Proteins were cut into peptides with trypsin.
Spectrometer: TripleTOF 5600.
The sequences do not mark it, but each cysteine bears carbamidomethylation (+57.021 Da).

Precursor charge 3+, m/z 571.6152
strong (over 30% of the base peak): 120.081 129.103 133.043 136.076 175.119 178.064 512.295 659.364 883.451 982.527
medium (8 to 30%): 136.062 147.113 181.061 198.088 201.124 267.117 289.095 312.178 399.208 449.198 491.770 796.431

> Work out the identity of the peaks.
175.119 y1, 312.178 y2, 399.208 y3, 512.295 y4, 659.364 y5, 796.431 y6, 883.451 y7, 982.527 y8, 491.770 y8^2, 289.095 b2, 133.043 a1, 201.124 LS internal, 120.081 imm(F)

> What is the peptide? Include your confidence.
CQSNQIVSHFLSHR
Chance of being right: 0.99